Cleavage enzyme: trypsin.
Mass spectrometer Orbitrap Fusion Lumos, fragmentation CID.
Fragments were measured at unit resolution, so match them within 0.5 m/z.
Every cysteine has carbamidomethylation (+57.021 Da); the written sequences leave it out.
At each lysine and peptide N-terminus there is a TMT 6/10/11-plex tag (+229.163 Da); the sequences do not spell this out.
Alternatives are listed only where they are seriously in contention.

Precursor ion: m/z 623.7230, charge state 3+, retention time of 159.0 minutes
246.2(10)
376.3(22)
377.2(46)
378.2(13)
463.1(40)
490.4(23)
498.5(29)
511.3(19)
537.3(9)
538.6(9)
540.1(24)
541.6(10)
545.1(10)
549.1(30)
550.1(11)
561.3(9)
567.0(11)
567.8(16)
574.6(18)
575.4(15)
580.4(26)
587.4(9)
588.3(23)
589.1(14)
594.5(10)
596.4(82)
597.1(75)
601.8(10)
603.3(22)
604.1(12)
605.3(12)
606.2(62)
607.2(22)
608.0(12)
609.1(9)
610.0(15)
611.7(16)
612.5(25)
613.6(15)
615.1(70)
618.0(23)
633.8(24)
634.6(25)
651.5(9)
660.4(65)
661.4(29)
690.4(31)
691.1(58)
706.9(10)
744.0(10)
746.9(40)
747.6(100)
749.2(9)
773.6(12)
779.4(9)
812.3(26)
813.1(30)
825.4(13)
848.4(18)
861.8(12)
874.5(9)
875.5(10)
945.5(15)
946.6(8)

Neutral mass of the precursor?
1868.147 Da, the result of (m/z minus 1.00728) times 3.

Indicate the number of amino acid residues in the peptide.
It has 16 residues.

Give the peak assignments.
- 246.2: y2
- 377.2: y3
- 378.2: y3 isotope
- 490.4: y4
- 498.5: b8(2+)
- 549.1: b9(2+)
- 596.4: b10-H2O(2+)
- 603.3: y5
- 605.3: b10(2+)
- 615.1: y12(2+)
- 618.0: p-H2O(3+)
- 633.8: b11(2+)
- 660.4: y6
- 661.4: y6 isotope
- 690.4: b12(2+)
- 746.9: b13(2+)
- 773.6: y7
- 825.4: b6
- 874.5: y8
- 945.5: y9
- 946.6: y9 isotope

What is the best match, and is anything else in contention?
LLLAANVATLGLLMAR, probability 99%